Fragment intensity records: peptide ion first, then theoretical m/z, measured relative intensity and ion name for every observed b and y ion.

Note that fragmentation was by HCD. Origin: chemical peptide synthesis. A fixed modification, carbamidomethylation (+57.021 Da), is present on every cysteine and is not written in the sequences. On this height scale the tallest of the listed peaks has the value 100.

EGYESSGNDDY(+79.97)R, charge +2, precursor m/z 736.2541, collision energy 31
<pre>
175.1190, 10.0 = y1
187.0713, 16.0 = b2
350.1347, 22.0 = b3
418.1486, 41.0 = y2
479.1772, 6.0 = b4
533.1755, 16.0 = y3
561.6904, 2.0 = y9 2+
643.2220, 5.0 = y10 2+
648.2025, 17.0 = y4
762.2454, 15.0 = y5
819.2669, 64.0 = y6
906.2989, 67.0 = y7
993.3309, 100.0 = y8
1122.3735, 25.0 = y9
</pre>

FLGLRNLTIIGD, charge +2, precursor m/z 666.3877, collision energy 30
<pre>
134.0448, 9.0 = y1
191.0663, 19.0 = y2
261.1598, 9.0 = b2
304.1503, 26.0 = y3
318.1812, 2.0 = b3
407.7503, 3.0 = b7 2+
417.2344, 2.0 = y4
458.2742, 10.0 = b8 2+
514.8162, 6.0 = b9 2+
587.3664, 2.0 = b5
814.4934, 7.0 = b7
915.5411, 37.0 = b8
1028.6251, 100.0 = b9
1071.6157, 10.0 = y10
1141.7092, 10.0 = b10
</pre>

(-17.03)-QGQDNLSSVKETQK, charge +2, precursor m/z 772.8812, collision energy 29
<pre>
147.1128, 33.0 = y1
169.0608, 5.0 = b2
275.1714, 17.0 = y2
297.1194, 69.0 = b3
376.2191, 47.0 = y3
412.1463, 41.0 = b4
453.7482, 5.0 = y8 2+
505.2617, 42.0 = y4
510.2902, 5.0 = y9 2+
526.1892, 73.0 = b5
567.3117, 43.0 = y10 2+
624.8251, 14.0 = y11 2+
633.3566, 46.0 = y5
635.7991, 1.0 = b12 2+
639.2733, 100.0 = b6
688.8544, 3.0 = y12 2+
717.3652, 1.0 = y13 2+
726.3053, 15.0 = b7
732.4250, 19.0 = y6
819.4570, 42.0 = y7
906.4891, 90.0 = y8
1019.5732, 23.0 = y9
1133.6161, 7.0 = y10
1169.5433, 10.0 = b11
1248.6431, 5.0 = y11
1270.5909, 6.0 = b12
1398.6495, 5.0 = b13
</pre>

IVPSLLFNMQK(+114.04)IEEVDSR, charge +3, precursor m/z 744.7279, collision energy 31
<pre>
175.1190, 6.0 = y1
213.1598, 41.0 = b2
262.1510, 53.0 = y2
377.1779, 22.0 = y3
424.2114, 4.0 = y7 2+
476.2463, 22.0 = y4
545.2804, 12.0 = y8 2+
605.2889, 37.0 = y5
609.3097, 8.0 = y9 2+
674.8299, 8.0 = y10 2+
731.8514, 15.0 = y11 2+
734.3315, 91.0 = y6
805.3856, 28.0 = y12 2+
847.4156, 56.0 = y7
861.9276, 20.0 = y13 2+
918.4697, 21.0 = y14 2+
961.9857, 16.0 = y15 2+
1010.5120, 100.0 = y16 2+
1089.5535, 29.0 = y8
1217.6121, 12.0 = y9
1348.6526, 10.0 = y10
1462.6954, 11.0 = y11
1609.7639, 9.0 = y12
</pre>

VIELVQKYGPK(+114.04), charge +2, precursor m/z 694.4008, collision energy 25
<pre>
213.1598, 51.0 = b2
261.1557, 7.0 = y1
342.2024, 77.0 = b3
358.2085, 57.0 = y2
415.2299, 47.0 = y3
417.7271, 2.0 = y6 2+
455.2864, 60.0 = b4
467.2613, 6.0 = y7 2+
523.8033, 9.0 = y8 2+
554.3548, 34.0 = b5
578.2933, 39.0 = y4
588.3246, 59.0 = y9 2+
644.8666, 19.0 = y10 2+
682.4134, 13.0 = b6
706.3882, 46.0 = y5
810.5084, 7.0 = b7
834.4468, 100.0 = y6
933.5153, 84.0 = y7
973.5717, 26.0 = b8
1030.5931, 34.0 = b9
1046.5994, 49.0 = y8
1127.6459, 3.0 = b10
1175.6418, 58.0 = y9
1288.7260, 1.0 = y10
</pre>

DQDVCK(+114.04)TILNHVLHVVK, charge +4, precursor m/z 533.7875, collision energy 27
<pre>
147.1128, 31.0 = y1
244.0928, 49.0 = b2
246.1812, 8.0 = y2
345.2496, 6.0 = y3
359.1198, 29.0 = b3
416.2636, 14.0 = y7 2+
424.9311, 4.0 = y11 3+
458.1881, 17.0 = b4
473.2851, 15.0 = y8 2+
482.3085, 6.0 = y4
505.6437, 24.0 = y12 3+
529.8271, 76.0 = y9 2+
558.9872, 44.0 = y13 3+
586.3691, 55.0 = y10 2+
592.0101, 29.0 = y14 3+
595.3926, 24.0 = y5
618.2188, 6.0 = b5
630.3524, 100.0 = y15 3+
636.8929, 92.0 = y11 2+
694.4610, 12.0 = y6
757.9619, 21.0 = y12 2+
831.5200, 5.0 = y7
837.9772, 28.0 = y13 2+
945.5629, 4.0 = y8
</pre>

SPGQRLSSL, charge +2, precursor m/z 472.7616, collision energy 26
<pre>
132.1019, 8.0 = y1
185.0921, 16.0 = b2
219.1339, 16.0 = y2
242.1135, 4.0 = b3
306.1660, 2.0 = y3
320.1823, 3.0 = b6 2+
363.6983, 8.0 = b7 2+
370.1721, 2.0 = b4
380.7192, 3.0 = y7 2+
407.2143, 9.0 = b8 2+
429.2456, 100.0 = y8 2+
526.2732, 3.0 = b5
575.3511, 6.0 = y5
639.3573, 6.0 = b6
703.4097, 6.0 = y6
726.3893, 11.0 = b7
760.4312, 38.0 = y7
813.4213, 6.0 = b8
857.4839, 4.0 = y8
</pre>

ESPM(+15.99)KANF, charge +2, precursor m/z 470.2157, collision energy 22
<pre>
166.0863, 17.0 = y1
217.0819, 16.0 = b2
280.1292, 7.0 = y2
351.1663, 2.0 = y3
362.1783, 100.0 = y6 2+
387.6762, 2.0 = b7 2+
405.6944, 5.0 = y7 2+
479.2613, 6.0 = y4
626.2966, 3.0 = y5
723.3494, 30.0 = y6
</pre>

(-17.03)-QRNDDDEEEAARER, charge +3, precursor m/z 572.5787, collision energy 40
<pre>
175.1190, 55.0 = y1
230.6350, 2.0 = y3 2+
266.1535, 6.0 = y4 2+
268.1404, 30.0 = b2
301.6721, 64.0 = y5 2+
304.1616, 17.0 = y2
306.6223, 2.0 = b5 2+
364.1357, 1.0 = b6 2+
366.1934, 47.0 = y6 2+
382.1833, 11.0 = b3
430.7147, 44.0 = y7 2+
460.2627, 3.0 = y3
495.2360, 84.0 = y8 2+
497.2103, 38.0 = b4
531.2997, 6.0 = y4
552.7495, 52.0 = y9 2+
602.3369, 9.0 = y5
610.2629, 44.0 = y10 2+
612.2372, 54.0 = b5
667.7764, 22.0 = y11 2+
706.7873, 10.0 = b12 2+
724.7979, 23.0 = y12 2+
727.2642, 100.0 = b6
731.3795, 5.0 = y6
771.3086, 7.0 = b13 2+
856.3068, 41.0 = b7
860.4221, 2.0 = y7
985.3494, 26.0 = b8
1114.3920, 9.0 = b9
1185.4291, 2.0 = b10
1256.4662, 1.0 = b11
</pre>

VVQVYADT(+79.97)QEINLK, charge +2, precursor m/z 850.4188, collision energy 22
<pre>
147.1128, 17.0 = y1
199.1441, 19.0 = b2
260.1969, 25.0 = y2
327.2027, 84.0 = b3
374.2398, 52.0 = y3
426.2711, 53.0 = b4
487.3239, 20.0 = y4
589.3344, 35.0 = b5
616.3665, 16.0 = y5
637.7869, 5.0 = y10 2+
660.3715, 17.0 = b6
744.4250, 6.0 = y6
751.3503, 63.0 = y12 2+
775.3985, 7.0 = b7
800.8846, 13.0 = y13 2+
1040.4659, 30.0 = y8
1111.5031, 68.0 = y9
1213.5137, 17.0 = b10
1274.5664, 100.0 = y10
1326.5978, 17.0 = b11
1373.6349, 29.0 = y11
1553.7247, 9.0 = b13
</pre>

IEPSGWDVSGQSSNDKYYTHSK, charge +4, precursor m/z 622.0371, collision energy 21
<pre>
147.1128, 1.0 = y1
243.1339, 35.0 = b2
427.2187, 1.0 = b4
484.2402, 3.0 = b5
486.5600, 2.0 = y12 3+
505.5672, 2.0 = y13 3+
534.5779, 15.0 = y14 3+
567.6006, 9.0 = y15 3+
605.9430, 4.0 = y16 3+
665.3071, 8.0 = y11 2+
670.3195, 5.0 = b6
729.3364, 9.0 = y12 2+
748.3382, 100.0 = y20 3+
757.8472, 35.0 = y13 2+
785.3464, 28.0 = b7
801.3632, 73.0 = y14 2+
850.8973, 9.0 = y15 2+
884.4149, 6.0 = b8
908.4108, 5.0 = y16 2+
1028.4684, 1.0 = b10
</pre>

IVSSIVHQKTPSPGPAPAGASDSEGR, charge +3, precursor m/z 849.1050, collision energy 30
<pre>
175.1190, 1.7 = y1
213.1598, 15.5 = b2
232.1404, 8.6 = y2
300.1918, 3.4 = b3
387.2238, 8.6 = b4
448.2150, 17.2 = y4
473.7149, 36.2 = y10 2+
500.3079, 6.9 = b5
547.3218, 1.7 = b10 2+
557.7598, 10.3 = y12 2+
586.2706, 3.4 = y13 2+
599.3763, 3.4 = b6
634.7969, 72.4 = y14 2+
639.3643, 3.4 = b12 2+
650.2740, 6.9 = y6
678.3129, 3.4 = y15 2+
687.8906, 1.7 = b13 2+
716.4014, 5.2 = b14 2+
721.3111, 3.4 = y7
726.8393, 13.8 = y16 2+
736.4352, 8.6 = b7
777.3632, 5.2 = y17 2+
778.3326, 24.1 = y8
800.4463, 22.4 = b16 2+
841.4106, 10.3 = y18 2+
864.4938, 10.3 = b8
905.4399, 10.3 = y19 2+
946.4225, 100.0 = y10
973.9694, 25.9 = y20 2+
992.5887, 8.6 = b9
1017.4596, 10.3 = y11
1023.5036, 15.5 = y21 2+
1080.0457, 1.7 = y22 2+
1093.6365, 6.9 = b10
1114.5123, 13.8 = y12
1123.5616, 3.4 = y23 2+
1167.0776, 12.1 = y24 2+
1171.5338, 12.1 = y13
1268.5865, 15.5 = y14
1277.7212, 12.1 = b12
1355.6187, 3.4 = y15
1431.7954, 3.4 = b14
1452.6714, 8.6 = y16
1553.7190, 3.4 = y17
1599.8854, 1.7 = b16
</pre>

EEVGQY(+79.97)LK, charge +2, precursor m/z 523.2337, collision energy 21
<pre>
147.1128, 7.0 = y1
259.0925, 18.0 = b2
260.1969, 7.0 = y2
344.6569, 4.0 = y5 2+
358.1609, 5.0 = b3
394.1911, 54.0 = y6 2+
458.7124, 1.0 = y7 2+
503.2265, 25.0 = y3
631.2851, 7.0 = y4
688.3066, 100.0 = y5
787.3750, 31.0 = y6
</pre>

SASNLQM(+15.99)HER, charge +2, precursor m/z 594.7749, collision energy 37
<pre>
159.0764, 100.0 = b2
175.1190, 56.2 = y1
246.1084, 12.4 = b3
304.1616, 39.3 = y2
360.1514, 7.9 = b4
415.2029, 10.1 = y6 2+
441.2205, 42.7 = y3
473.2354, 9.0 = b5
515.7404, 23.6 = y8 2+
588.2559, 40.5 = y4
716.3145, 50.6 = y5
829.3985, 32.6 = y6
943.4414, 10.1 = y7
1030.4735, 24.7 = y8
</pre>